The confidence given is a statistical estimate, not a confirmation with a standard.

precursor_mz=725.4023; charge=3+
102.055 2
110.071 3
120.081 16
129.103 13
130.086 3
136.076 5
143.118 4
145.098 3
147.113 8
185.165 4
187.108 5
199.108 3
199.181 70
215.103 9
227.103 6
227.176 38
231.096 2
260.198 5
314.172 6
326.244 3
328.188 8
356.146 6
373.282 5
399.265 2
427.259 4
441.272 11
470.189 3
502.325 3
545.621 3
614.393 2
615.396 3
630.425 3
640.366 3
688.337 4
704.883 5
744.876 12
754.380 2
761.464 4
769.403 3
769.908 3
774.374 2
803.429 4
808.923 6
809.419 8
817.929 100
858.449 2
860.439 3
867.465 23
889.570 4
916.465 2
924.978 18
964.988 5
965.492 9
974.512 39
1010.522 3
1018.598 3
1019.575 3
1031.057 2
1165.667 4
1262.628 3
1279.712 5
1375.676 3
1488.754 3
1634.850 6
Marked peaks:
- y13++, 817.929
- a2, 199.181
- y16++, 974.512
- b2, 227.176
- y14++, 867.465
- y15++, 924.978
- imm(F), 120.081
- y1-H2O, 129.103
- b4, 441.272
- internal-VD, 215.103
- y13-NH3++, 809.419
- y1, 147.113
- internal-IVD, 328.188
- y13-H2O++, 808.923
- internal-VDV, 314.172
- y13, 1634.850
- internal-PEE, 356.146
- internal-PE, 227.103
- y2, 260.198
- y10, 1279.712
- internal-VD-CO, 187.108
- y11++, 704.883
- y3, 373.282
- internal-IVDV, 427.259
- y9, 1165.667
- y6, 761.464
- y8, 1018.598
- y1-NH3, 130.086
- b3, 326.244
- y10++, 640.366
- y4, 502.325
- internal-PE-CO, 199.108
- y5, 630.425
- y12++ isotope, 769.908
- internal-PEEN, 470.189
- y12++, 769.403
- y15-NH3++, 916.465
- y17++, 1031.057
- imm(E), 102.055
Interpretation: LIVDVPEENFEKMKELLK - confident, 99%
Chemical formula: C99H164N22O30S
Mass error: +6.7 ppm
Intensity explained: 84%
Source protein: Probable tRNA sulfurtransferase (thiI, Q6LXJ6)
Protein's organism: Methanococcus maripaludis
Neutral mass: 2173.185 Da

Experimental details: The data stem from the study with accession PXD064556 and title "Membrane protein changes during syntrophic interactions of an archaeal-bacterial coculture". The study's record names Nitratidesulfovibrio vulgaris str. Hildenborough and Methanococcus maripaludis S2. Sample details: treatment: monoculture; material: whole cells; medium: CCMA medium, anaerobic, 37 °C; time: stationary phase. Proteolytic enzyme: trypsin. Instrument and fragmentation method: Orbitrap Exploris 480, HCD.